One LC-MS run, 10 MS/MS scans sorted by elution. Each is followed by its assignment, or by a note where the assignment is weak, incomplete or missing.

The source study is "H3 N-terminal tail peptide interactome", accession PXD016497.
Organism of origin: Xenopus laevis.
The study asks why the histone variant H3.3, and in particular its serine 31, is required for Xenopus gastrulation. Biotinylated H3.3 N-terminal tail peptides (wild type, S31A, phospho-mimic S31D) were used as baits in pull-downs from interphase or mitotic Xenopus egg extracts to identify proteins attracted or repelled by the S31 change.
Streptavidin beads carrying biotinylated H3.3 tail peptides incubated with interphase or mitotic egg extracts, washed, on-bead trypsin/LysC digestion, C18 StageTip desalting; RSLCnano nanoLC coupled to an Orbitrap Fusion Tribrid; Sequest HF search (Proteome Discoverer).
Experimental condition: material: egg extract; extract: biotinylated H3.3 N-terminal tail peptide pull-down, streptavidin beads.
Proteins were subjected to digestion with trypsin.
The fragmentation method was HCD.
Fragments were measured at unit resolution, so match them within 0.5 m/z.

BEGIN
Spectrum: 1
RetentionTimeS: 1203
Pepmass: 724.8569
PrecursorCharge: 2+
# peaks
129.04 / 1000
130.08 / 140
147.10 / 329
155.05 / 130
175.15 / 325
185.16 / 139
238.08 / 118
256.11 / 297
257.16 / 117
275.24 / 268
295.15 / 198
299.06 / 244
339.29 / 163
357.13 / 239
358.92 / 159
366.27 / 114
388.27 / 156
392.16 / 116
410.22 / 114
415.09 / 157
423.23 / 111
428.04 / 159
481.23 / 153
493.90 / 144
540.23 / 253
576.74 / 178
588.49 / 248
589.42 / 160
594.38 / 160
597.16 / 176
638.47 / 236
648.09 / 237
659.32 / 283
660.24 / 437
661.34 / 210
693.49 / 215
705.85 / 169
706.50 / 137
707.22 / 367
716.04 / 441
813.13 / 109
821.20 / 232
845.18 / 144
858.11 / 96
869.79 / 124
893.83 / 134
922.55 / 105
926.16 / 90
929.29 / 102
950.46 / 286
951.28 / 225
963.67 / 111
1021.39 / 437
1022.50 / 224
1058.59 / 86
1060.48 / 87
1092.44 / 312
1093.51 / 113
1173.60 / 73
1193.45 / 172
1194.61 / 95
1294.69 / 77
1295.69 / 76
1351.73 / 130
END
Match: PGTTAAECESNLKK 99%
Assigned peaks:
129.04,y1-18
147.10,y1
155.05,b2
238.08,b3-18
256.11,b3
275.24,y2
357.13,b4
388.27,y3
410.22,b5-18
428.04,b5
481.23,b6-18
597.16,y11(2+)
648.09,y12(2+)
716.04,p-18(2+)
929.29,b10-18
950.46,y8
1021.39,y9
1022.50,y9+i
1092.44,y10
1093.51,y10+i
1193.45,y11
1194.61,y11+i
1294.69,y12
1295.69,y12+i
1351.73,y13

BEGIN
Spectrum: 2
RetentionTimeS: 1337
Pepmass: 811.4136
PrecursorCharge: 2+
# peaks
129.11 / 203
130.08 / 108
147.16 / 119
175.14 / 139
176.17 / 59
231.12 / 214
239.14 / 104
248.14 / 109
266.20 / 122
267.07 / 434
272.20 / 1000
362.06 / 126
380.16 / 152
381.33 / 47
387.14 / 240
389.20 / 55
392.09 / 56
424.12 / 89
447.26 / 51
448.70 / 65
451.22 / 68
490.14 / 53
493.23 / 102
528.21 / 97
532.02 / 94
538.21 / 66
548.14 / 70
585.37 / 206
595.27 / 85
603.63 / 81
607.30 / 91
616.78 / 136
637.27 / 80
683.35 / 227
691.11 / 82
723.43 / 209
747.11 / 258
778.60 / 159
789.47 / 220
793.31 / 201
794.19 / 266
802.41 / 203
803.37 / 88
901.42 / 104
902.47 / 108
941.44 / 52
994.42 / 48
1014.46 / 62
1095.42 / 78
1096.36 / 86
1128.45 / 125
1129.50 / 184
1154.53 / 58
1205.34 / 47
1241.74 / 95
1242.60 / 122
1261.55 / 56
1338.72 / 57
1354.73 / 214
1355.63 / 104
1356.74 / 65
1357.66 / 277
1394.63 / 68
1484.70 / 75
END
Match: HELLNLSSSN[Deamidated]HLEK 40%; or HELLN[Deamidated]LSSSNHLEK 25%; or HELLNLSSSNHLEK selected as M+1 20%
Assigned peaks for the first candidate:
129.11,y1-18
147.16,y1
239.14,a2
267.07,b2
362.06,b3-18
380.16,b3
381.33,b3+i
389.20,y3
493.23,b4
607.30,b5
789.47,b7-18
802.41,p-18(2+)
902.47,y8
1096.36,b10
1129.50,y10
1242.60,y11
1338.72,y12-17
1484.70,y13

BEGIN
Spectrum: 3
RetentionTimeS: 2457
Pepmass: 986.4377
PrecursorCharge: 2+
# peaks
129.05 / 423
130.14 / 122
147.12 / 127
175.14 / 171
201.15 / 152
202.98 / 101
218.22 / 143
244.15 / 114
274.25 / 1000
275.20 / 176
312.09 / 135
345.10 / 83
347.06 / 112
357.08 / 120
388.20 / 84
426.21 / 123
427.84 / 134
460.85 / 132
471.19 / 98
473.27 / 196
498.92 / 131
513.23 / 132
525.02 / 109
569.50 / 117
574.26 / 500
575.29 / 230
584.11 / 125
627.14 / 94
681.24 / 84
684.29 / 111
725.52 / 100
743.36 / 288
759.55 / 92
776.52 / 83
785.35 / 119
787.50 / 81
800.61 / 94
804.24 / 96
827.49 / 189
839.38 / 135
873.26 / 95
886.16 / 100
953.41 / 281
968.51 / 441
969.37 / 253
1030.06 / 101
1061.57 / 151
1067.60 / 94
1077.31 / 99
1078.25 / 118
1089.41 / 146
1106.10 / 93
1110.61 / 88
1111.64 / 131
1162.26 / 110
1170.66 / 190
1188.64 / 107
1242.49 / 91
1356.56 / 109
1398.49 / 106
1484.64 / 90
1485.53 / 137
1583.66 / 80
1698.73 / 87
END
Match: MAANVEDAGSADSEAYIEK selected as M+1 85%
Assigned peaks:
129.05,y1-18
147.12,y1
175.14,a2
202.98,b2
274.25,b3
388.20,b4
513.23,y9(2+)
785.35,b8-17
839.38,y7
1484.64,y14
1583.66,y15

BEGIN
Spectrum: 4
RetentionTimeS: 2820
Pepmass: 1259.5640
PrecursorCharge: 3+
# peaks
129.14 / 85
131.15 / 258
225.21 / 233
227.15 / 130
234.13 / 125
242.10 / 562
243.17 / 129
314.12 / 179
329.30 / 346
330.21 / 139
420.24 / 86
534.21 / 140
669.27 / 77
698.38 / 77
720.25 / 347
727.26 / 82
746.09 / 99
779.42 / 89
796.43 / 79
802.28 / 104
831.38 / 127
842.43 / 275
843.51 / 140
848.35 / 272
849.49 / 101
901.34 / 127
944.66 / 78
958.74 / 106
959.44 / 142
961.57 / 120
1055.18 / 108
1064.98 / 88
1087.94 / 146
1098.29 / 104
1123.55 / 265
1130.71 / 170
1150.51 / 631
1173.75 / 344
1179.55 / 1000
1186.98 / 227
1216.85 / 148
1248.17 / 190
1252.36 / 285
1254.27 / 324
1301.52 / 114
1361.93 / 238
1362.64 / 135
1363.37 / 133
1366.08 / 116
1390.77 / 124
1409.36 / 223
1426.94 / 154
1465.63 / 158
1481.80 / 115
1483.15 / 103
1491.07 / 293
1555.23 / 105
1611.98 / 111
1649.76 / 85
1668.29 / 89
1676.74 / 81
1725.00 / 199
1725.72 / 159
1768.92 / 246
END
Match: LQSPELEEEYGEKHMN[Deamidated]GGVEEDENAIQGENSVSK 75%
Assigned peaks:
129.14,y1-18
225.21,b2-17
234.13,y2
242.10,b2
329.30,b3
420.24,y4
534.21,y5
720.25,y7
779.42,b7-18
796.43,b21(3+)
831.38,y8-17
848.35,y8
849.49,y8+i
944.66,y9-17
958.74,b16(2+)
961.57,y9
1064.98,b19(2+)
1150.51,y31(3+)
1179.55,y32(3+)
1186.98,y22(2+)
1361.93,y25(2+)
1390.77,y13
1465.63,b26(2+)
1481.80,y27-18(2+)
1491.07,y27(2+)
1555.23,y28(2+)
1611.98,y29(2+)
1725.00,y31(2+)

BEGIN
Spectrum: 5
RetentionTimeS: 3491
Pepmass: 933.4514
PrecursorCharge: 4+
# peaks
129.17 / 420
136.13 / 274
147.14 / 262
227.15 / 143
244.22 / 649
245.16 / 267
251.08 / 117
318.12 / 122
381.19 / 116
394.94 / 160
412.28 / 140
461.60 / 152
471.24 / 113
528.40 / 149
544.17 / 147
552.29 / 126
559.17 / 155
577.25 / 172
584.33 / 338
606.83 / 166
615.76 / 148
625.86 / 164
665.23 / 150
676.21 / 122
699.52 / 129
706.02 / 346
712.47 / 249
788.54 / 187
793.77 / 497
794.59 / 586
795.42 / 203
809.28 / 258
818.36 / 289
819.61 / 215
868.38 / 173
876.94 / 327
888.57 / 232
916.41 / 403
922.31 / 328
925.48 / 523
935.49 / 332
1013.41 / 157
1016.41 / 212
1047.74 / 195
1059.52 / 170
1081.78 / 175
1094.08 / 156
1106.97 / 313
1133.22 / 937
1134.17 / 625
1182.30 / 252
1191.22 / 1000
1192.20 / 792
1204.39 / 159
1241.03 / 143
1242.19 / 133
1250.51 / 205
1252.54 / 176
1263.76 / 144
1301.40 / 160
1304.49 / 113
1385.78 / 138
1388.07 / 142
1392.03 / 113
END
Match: KADEDSYLVDNVPEEDKDESFISQTYKPQAIR selected as M+1 90%
Assigned peaks:
136.13,imm Y
244.22,y4(2+)
461.60,b8(2+)
559.17,b5
584.33,y5
625.86,b11(2+)
676.21,y17(3+)
712.47,y6
788.54,b14(2+) or y20-18(3+)
794.59,y20(3+)
809.28,b7
922.31,b8
1013.41,y17(2+)
1191.22,y20(2+)
1241.03,y21(2+)
1250.51,b11
1304.49,y11 or b23-18(2+)

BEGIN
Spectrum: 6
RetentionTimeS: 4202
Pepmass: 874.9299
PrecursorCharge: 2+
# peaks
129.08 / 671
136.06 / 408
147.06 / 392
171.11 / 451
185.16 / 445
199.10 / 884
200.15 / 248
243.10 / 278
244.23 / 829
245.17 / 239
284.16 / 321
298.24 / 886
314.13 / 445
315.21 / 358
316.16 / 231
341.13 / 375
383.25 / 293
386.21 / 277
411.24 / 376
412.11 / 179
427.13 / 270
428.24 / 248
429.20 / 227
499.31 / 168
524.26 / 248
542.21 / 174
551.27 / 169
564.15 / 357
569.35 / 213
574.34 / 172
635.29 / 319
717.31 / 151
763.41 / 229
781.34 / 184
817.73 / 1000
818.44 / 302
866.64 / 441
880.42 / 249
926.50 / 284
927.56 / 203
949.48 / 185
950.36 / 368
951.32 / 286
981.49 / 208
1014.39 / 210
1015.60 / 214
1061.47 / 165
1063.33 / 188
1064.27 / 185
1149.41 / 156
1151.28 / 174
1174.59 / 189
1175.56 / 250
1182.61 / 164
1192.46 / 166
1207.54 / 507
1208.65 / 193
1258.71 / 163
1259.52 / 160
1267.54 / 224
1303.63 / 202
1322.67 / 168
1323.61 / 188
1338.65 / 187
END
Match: VVVLMGSISDLAHC[Trioxidation]EK 90%
Assigned peaks:
129.08,y1-18
147.06,y1
171.11,a2
199.10,b2
298.24,b3
383.25,a4
411.24,b4
427.13,y3
524.26,b5-18
542.21,b5
564.15,y4
635.29,y5
781.34,b8-18
950.36,y8
951.32,y8+i
1063.33,y9
1207.54,y11
1208.65,y11+i
1322.67,b13
1338.65,y12

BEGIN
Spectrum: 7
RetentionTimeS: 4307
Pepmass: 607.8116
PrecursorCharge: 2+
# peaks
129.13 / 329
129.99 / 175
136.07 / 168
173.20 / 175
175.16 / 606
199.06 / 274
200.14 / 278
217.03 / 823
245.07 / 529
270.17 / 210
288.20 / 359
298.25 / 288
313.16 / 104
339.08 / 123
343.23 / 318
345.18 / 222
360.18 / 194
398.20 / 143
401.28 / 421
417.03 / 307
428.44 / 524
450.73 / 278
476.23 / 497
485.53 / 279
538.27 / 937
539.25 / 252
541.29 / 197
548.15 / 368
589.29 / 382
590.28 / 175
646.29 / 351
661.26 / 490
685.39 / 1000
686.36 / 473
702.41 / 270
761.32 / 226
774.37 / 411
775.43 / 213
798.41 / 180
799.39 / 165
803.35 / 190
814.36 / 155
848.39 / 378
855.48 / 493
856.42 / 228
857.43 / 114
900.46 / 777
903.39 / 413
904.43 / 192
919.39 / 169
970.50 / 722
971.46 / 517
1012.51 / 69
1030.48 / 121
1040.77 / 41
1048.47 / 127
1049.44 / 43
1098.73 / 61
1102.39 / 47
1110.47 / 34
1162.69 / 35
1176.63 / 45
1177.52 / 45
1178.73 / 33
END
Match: DEDGLFHLIR 99%
Assigned peaks:
175.16,y1
217.03,a2
245.07,b2
270.17,y2-18
288.20,y2
343.23,y5(2+)
360.18,b3
401.28,y3
417.03,b4
428.44,y7(2+)
538.27,y4
539.25,y4+i
541.29,y9-18(2+)
685.39,y5
686.36,y5+i
798.41,y6
814.36,b7
855.48,y7
856.42,y7+i
970.50,y8
971.46,y8+i
1012.51,a9

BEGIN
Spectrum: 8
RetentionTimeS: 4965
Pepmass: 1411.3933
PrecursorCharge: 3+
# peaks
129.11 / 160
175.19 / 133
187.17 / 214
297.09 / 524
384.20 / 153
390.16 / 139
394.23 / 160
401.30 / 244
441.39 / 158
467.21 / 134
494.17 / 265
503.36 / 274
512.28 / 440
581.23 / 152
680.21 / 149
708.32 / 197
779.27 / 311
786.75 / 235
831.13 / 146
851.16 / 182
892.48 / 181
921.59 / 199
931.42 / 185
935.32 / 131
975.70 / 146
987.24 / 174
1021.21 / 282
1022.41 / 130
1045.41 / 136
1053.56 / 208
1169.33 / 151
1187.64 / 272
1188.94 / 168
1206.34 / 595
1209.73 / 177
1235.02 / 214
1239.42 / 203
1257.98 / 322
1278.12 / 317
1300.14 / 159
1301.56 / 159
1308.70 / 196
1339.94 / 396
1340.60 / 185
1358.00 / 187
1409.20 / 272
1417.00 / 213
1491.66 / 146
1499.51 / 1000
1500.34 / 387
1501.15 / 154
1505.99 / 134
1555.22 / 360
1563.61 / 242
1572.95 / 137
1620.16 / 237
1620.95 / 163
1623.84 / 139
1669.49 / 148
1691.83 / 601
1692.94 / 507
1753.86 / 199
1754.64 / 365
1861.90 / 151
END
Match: TIPAQSQPAVLQPSVDSTPQAAAMAAQTGLLQQQEELERK selected as M+1 80%
Assigned peaks:
129.11,y1-18
187.17,a2
494.17,b5-17
581.23,b6-17
708.32,b7-18
786.75,y13(2+)
921.59,y16(2+)
931.42,y7
987.24,y17(2+)
1187.64,y9
1206.34,y22(2+)
1257.98,b26-18(2+)
1300.14,y24(2+)
1339.94,y38(3+)
1358.00,y25(2+)
1499.51,y28(2+)
1563.61,y29(2+)
1620.16,y30(2+)
1669.49,y31(2+)
1691.83,a17
1753.86,y33(2+) or y15-17

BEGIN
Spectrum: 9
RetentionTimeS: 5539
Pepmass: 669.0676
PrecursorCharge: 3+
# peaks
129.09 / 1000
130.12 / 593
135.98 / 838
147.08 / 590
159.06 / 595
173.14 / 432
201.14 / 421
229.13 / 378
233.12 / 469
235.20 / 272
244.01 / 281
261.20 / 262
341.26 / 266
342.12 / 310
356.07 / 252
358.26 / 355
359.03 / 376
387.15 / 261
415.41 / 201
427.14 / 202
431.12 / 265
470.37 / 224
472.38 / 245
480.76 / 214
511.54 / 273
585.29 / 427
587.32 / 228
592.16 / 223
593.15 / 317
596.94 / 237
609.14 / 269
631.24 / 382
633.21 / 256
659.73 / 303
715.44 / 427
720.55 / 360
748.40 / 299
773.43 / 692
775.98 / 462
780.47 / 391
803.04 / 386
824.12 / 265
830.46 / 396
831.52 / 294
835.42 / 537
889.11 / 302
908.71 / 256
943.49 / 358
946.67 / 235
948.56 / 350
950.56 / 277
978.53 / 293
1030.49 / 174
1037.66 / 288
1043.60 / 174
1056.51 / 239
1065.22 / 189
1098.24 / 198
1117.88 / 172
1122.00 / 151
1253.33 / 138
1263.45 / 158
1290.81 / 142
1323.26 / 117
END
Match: LDLIHTAALLLDKNNLVK selected as M+1 99%
Assigned peaks:
129.09,y1-18
147.08,y1
201.14,a2
229.13,b2
341.26,y3-18
342.12,b3
358.26,y6(2+)
472.38,y8(2+)
511.54,b14(3+) or y14-18(3+)
585.29,y10(2+)
587.32,y5
631.24,y17(3+)
715.44,y6
830.46,y7
835.42,b8
943.49,y8
948.56,b9
1043.60,b10-18
1056.51,y9

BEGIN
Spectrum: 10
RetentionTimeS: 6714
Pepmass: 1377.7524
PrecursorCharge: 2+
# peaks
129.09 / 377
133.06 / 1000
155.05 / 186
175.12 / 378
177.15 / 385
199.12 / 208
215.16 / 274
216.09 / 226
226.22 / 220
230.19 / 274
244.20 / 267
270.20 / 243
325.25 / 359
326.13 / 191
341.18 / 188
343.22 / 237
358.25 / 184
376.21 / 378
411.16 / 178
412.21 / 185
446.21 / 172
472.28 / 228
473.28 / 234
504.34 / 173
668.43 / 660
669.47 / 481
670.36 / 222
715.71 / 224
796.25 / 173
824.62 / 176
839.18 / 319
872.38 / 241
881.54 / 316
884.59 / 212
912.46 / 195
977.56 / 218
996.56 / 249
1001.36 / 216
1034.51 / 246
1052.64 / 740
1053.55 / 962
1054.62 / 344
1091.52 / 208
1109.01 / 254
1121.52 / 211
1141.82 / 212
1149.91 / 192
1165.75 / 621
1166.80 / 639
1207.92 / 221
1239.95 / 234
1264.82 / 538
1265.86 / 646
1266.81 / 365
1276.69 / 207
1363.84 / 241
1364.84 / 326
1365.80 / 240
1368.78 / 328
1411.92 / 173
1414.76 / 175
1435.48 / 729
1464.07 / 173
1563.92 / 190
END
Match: QTLIGPDGFFDQAVVIGN[Deamidated]GGVPVLLAR 70%; or QTLIGPDGFFDQAVVIGNGGVPVLLAR selected as M+1 15%
Assigned peaks for the first candidate:
175.12,y1
230.19,b2
325.25,b3-18
341.18,y3-18
343.22,b3
472.28,y4
668.43,y6
824.62,y8
881.54,y9
912.46,b9-17
996.56,y10
1053.55,y11
1054.62,y11+i
1121.52,y22(2+)
1166.80,y12
1265.86,y13
1266.81,y13+i
1364.84,y14
1365.80,y14+i
1368.78,p-18(2+)
1563.92,y16